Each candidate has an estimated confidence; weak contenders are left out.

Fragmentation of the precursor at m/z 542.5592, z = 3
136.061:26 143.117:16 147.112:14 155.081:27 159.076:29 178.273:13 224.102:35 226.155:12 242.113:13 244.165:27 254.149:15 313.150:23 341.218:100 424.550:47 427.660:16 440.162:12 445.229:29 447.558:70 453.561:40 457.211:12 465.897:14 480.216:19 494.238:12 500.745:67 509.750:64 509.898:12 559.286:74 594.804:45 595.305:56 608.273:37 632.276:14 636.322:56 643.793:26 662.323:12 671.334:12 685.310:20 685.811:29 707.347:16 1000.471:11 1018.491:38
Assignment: AST(ph)AVES(ph)LDNHPPK
Confidence: 70%
Runners-up: AS(ph)TAVES(ph)LDNHPPK (confidence 25%)
Positional isomers that this scan does not fully resolve.
Peak annotations, taking the likeliest candidate: 341.218 -> y3+; 559.286 -> y10-H3PO4++; 509.750 -> y9-H3PO4++; 595.305 -> y11-H3PO4++ iso1; 594.804 -> y11-H3PO4++; 1018.491 -> y9-H3PO4+; 608.273 -> y10++; 685.811 -> y12-H3PO4++ iso1; 159.076 -> b2+; 445.229 -> y8-H3PO4++; 244.165 -> y2+; 643.793 -> y11++; 313.150 -> b4-H3PO4+; 685.310 -> y12-H3PO4++; 480.216 -> internal LDNH; 707.347 -> y6+; 147.112 -> y1+; 242.113 -> b3-H3PO4+; 226.155 -> y2-H2O+; 509.898 -> precursor-H3PO4+++

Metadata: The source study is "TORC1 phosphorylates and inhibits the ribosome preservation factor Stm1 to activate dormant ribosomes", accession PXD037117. Species in the dataset: Saccharomyces cerevisiae and Homo sapiens. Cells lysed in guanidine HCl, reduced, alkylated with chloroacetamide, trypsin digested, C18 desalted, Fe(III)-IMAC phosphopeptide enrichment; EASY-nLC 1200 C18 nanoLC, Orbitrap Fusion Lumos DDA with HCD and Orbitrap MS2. Recorded for this sample: extract: phosphopeptides (Fe(III)-IMAC enrichment). Acquisition instrument: Orbitrap Fusion Lumos.